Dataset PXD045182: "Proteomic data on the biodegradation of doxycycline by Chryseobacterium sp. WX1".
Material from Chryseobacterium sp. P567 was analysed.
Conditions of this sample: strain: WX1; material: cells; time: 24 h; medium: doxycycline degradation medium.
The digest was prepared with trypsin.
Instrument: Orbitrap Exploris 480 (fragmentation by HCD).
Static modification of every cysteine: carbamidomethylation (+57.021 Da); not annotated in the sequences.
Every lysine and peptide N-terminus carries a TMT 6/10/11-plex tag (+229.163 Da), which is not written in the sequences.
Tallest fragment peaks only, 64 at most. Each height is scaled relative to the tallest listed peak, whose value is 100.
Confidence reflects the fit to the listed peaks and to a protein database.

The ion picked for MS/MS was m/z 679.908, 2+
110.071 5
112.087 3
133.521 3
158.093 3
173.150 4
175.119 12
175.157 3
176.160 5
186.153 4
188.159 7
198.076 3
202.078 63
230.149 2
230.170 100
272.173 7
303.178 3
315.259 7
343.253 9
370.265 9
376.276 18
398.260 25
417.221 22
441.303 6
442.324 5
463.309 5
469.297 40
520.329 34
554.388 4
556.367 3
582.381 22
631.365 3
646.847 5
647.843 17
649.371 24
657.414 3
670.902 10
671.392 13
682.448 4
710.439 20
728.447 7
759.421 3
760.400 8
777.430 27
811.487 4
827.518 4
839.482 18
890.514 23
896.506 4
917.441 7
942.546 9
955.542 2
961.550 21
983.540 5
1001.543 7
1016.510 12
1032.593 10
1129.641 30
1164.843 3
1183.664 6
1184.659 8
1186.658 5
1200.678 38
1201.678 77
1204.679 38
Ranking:
- PAALQEGSK (prob. 99%)
Elemental formula: C54[13C]8H105N13[15N]2O18
Monoisotopic mass: 1357.7971 Da
Matched intensity: 51%
Measured neutral mass: 1357.801 Da
Residues whose order the peaks leave open: none
Peak identities: {"376.276": "y1+", "463.309": "y2+", "520.329": "y3+", "649.371": "y4+", "777.430": "y5+", "890.514": "y6+", "961.550": "y7+", "1032.593": "y8+", "398.260": "b2+", "469.297": "b3+", "582.381": "b4+", "710.439": "b5+", "839.482": "b6+", "896.506": "b7+", "983.540": "b8+", "631.365": "y4-H2O+", "759.421": "y5-H2O+", "760.400": "y5-NH3+", "370.265": "a2+", "441.303": "a3+", "554.388": "a4+", "682.448": "a5+", "811.487": "a6+", "955.542": "a8+", "670.902": "precursor-H2O++", "671.392": "precursor-NH3++", "230.170": "tag ion"}